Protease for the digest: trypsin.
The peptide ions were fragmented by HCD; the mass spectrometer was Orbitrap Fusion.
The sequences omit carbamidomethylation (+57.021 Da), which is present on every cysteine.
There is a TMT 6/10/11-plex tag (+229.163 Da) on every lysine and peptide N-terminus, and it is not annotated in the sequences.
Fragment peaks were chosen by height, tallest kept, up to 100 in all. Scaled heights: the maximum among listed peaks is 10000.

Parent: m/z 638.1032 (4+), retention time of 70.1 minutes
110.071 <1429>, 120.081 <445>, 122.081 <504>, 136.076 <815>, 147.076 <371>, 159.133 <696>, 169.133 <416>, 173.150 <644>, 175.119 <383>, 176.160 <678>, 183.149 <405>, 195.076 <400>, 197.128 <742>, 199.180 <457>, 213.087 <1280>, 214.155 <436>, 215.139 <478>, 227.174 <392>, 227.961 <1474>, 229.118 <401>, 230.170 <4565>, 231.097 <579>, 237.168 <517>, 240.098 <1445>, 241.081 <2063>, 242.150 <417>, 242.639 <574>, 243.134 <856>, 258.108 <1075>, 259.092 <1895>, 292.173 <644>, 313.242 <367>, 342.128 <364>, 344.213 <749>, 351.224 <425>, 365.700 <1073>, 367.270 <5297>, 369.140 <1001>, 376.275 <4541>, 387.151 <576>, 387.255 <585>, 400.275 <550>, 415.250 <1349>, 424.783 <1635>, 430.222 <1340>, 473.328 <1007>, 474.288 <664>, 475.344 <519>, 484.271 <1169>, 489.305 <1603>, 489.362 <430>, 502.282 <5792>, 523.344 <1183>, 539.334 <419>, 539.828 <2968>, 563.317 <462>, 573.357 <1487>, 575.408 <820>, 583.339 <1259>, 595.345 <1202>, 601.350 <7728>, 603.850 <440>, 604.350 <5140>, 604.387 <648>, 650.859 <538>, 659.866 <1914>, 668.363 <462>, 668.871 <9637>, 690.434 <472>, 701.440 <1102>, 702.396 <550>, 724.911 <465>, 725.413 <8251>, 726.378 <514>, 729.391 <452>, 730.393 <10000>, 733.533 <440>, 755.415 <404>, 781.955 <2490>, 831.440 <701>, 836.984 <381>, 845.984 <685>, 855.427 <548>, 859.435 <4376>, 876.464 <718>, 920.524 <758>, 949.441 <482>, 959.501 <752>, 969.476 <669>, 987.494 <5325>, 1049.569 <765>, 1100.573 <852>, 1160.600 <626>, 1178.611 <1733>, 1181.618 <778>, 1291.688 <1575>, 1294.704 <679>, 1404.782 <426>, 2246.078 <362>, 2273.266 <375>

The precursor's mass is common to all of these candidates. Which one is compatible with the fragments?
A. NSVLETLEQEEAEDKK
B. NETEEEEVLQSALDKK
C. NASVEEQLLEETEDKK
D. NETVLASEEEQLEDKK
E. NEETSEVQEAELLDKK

C, namely NASVEEQLLEETEDKK.

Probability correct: 0.99
Ion assignments: int(LL-CO) at 199.18; int(ET-H2O) at 213.09; int(QL-CO) at 214.16; int(LE-CO) at 215.14; int(LL) at 227.17; int(VE) at 229.12; tag ion at 230.17; int(ET) at 231.10; int(EQ-H2O) at 240.10; int(EE-H2O) at 241.08; int(QL) at 242.15; int(LE) at 243.13; int(EQ) at 258.11; int(EE) at 259.09; b1 at 344.21; y2++ at 367.27; int(EEQ-H2O) at 369.14; y1 at 376.28; int(EEQ) at 387.15; a2 at 387.26; b2 at 415.25; y3++ at 424.78; a3 at 474.29; b3-H2O at 484.27; y4++ at 489.31; b3 at 502.28; y5++ at 539.83; a4 at 573.36; b4-H2O at 583.34; y6-H2O++ at 595.35; b4 at 601.35; y6++ at 604.35; y7-H2O++ at 659.87; y7++ at 668.87; a5 at 702.40; y8++ at 725.41; b5 at 730.39; y2 at 733.53; y9++ at 781.96; a6 at 831.44; y10-H2O++ at 836.98; y10++ at 845.98; b6 at 859.44; a7 at 959.50; b7-H2O at 969.48; b7 at 987.49; b8 at 1100.57